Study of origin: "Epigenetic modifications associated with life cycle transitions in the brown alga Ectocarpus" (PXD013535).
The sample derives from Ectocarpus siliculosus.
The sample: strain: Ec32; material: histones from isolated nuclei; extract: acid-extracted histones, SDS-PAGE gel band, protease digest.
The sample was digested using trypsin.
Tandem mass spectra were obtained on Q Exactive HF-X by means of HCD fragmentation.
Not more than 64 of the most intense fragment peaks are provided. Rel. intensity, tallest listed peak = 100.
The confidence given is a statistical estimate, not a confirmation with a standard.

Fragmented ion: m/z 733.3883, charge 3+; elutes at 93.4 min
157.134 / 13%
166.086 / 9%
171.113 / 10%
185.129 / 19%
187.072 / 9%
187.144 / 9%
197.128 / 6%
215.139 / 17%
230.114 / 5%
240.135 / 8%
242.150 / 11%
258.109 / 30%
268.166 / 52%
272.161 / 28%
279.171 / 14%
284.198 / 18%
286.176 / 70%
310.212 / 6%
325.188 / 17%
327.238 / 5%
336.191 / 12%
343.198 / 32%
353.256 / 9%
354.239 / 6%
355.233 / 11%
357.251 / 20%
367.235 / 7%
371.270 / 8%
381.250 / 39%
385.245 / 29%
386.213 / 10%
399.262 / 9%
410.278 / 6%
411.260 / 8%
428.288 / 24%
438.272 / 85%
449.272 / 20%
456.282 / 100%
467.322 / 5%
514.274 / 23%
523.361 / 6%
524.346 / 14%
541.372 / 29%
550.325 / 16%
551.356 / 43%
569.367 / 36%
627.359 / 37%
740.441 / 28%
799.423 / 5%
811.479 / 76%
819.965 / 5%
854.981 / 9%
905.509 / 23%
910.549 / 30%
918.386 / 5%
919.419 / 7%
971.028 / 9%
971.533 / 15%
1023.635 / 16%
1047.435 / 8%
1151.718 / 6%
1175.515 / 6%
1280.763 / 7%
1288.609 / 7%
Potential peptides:
- AGEMTADEIEKLVAIIQNPR - 99%
Monoisotopic mass: 2197.1413 Da
Explained intensity: 30%
Backbone bonds with an ion: 12 of 19
Source protein: 40S ribosomal protein S18 (Esi_0174_0006, D8LGL2)
Protein positions: 96-115
Organism: Ectocarpus siliculosus
Precursor neutral mass: 2197.143 Da
Order not shown by the fragments: A1-E3, A6-I9, N18-R20
Identified fragments:
230.114,a3+
258.109,b3+
284.198,int LVA
355.233,int IIQ
386.213,y3+
514.274,y4+
627.359,y5+
740.441,y6+
811.479,y7+
854.981,y15++
905.509,y16++
910.549,y8+
918.386,b9+
971.028,y17++
971.533,y17++ isotope
1023.635,y9+
1047.435,b10+
1151.718,y10+
1175.515,b11+
1280.763,y11+
1288.609,b12+